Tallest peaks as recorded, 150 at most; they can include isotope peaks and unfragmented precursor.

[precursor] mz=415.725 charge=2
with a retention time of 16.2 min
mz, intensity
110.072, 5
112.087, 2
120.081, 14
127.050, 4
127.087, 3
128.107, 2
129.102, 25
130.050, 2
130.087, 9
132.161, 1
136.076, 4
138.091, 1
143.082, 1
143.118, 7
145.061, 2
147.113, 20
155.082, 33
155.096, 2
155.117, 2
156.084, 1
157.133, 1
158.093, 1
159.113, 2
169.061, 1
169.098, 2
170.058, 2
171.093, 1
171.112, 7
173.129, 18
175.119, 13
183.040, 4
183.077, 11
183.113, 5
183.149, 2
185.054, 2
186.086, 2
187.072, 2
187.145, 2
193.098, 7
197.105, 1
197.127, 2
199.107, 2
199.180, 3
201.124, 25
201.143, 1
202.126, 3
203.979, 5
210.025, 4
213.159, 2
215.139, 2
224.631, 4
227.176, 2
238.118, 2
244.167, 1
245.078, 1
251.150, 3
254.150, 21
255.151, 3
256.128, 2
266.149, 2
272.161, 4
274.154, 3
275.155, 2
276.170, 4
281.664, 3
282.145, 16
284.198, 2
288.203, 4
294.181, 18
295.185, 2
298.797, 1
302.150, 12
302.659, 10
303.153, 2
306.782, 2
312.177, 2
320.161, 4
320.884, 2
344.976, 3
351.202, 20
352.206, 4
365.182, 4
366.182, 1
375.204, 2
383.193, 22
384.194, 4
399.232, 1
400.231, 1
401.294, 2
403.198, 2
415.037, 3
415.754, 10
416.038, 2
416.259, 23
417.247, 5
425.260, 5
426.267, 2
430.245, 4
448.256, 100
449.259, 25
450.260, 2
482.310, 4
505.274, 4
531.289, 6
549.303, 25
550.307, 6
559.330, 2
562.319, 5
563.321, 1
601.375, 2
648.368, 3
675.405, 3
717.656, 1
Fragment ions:
147.113 → y1 +K
294.181 → y2 +F
351.202 → y3 +G
448.256 → y4 +P
224.631 → y4^2+
549.303 → y5 +T
648.368 → y6 +V
183.077 → b2 +(pyro)-QA
282.145 → b3 +V
383.193 → b4 +T
129.102 → y1-18
130.087 → y1-17
276.170 → y2-18
430.245 → y4-18
531.289 → y5-18
266.149 → y5-18^2+
365.182 → b4-18
155.082 → a2
254.150 → a3
143.118 → int. AV-28
171.112 → int. AV
173.129 → int. VT-28
183.113 → int. VT-18
199.107 → int. TP
201.124 → int. VT
238.118 → int. TPG-18
256.128 → int. TPG
272.161 → int. AVT
302.150 → int. PGF
403.198 → int. TPGF
120.081 → immonium F
156.084 → a2 isotope
202.126 → int. VT isotope
255.151 → a3 isotope
295.185 → y2 isotope
303.153 → int. PGF isotope
352.206 → y3 isotope
366.182 → b4-18 isotope
384.194 → b4 isotope
449.259 → y4 isotope
450.260 → y4 2nd isotope
550.307 → y5 isotope
Peptide call: (pyro)-QAVTPGFK (prob. 0.99)
Elemental formula: C39H59N9O11
Theoretical neutral mass: 829.4334 Da
Intensity explained: 69%
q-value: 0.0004
Source protein: Serine hydroxymethyltransferase (LOC100825964, I1ILT7)
Residues: 350-357
Precursor neutral mass: 829.435 Da

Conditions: organism=Brachypodium distachyon. Sample details: material: leaf; health: healthy; extract: co-immunoprecipitation eluate, in-gel trypsin digest. Proteins were subjected to digestion with trypsin. Fragmentation: HCD; instrument: Q Exactive HF.